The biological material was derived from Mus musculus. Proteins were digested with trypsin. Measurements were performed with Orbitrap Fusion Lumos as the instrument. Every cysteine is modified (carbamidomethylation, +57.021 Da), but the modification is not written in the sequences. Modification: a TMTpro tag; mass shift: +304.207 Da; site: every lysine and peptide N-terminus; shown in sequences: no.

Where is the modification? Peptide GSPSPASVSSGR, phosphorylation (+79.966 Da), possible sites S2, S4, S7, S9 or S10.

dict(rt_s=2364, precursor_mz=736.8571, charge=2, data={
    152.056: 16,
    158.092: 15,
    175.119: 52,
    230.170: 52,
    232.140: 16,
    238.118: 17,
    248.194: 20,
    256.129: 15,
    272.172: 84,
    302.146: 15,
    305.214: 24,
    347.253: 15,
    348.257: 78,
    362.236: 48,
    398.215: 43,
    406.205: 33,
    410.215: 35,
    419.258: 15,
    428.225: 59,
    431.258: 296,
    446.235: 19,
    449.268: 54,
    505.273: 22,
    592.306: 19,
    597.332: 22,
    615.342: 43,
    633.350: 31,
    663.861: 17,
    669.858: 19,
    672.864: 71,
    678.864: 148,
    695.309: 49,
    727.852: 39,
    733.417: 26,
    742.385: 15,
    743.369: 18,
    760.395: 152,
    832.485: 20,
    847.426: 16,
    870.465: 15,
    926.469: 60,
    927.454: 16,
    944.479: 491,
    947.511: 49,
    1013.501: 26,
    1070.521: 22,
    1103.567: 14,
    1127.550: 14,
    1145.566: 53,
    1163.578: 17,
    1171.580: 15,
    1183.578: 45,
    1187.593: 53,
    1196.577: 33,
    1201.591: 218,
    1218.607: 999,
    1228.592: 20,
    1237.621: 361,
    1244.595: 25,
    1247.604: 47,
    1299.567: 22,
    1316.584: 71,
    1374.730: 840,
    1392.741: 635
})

Take y(9) at 847.426 and y(10) at 944.479: this evidence fits S2 and not S4. Ion(s) y(6) at 592.306, y(8) at 760.395 and y(10) at 944.479: match for S2, no match for S7. Checked against y(4) at 406.205, y(8) at 760.395 and y(10) at 944.479: S2 fits, no fit for S9. It sits on S2: GS[+79.9663]PSPASVSSGR.

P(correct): 99%
Peaks accounted for:
158.09: y(1)-NH3
175.12: y(1)
232.14: y(2)
238.12: int. SPA-H2O
256.13: int. SPA
302.15: y(3)-NH3
305.21: whole tag
362.24: b(1)
406.21: y(4)
431.26: b(2)-H3PO4
505.27: y(5)
592.31: y(6)
615.34: b(4)-H3PO4
695.31: b(4)-H2O
727.85: parent-H2O++
742.39: y(8)-H2O
743.37: y(8)-NH3
760.40: y(8)
847.43: y(9)
870.47: b(7)-H3PO4
926.47: y(10)-H2O
927.45: y(10)-NH3
944.48: y(10)
1013.50: y(11)-H3PO4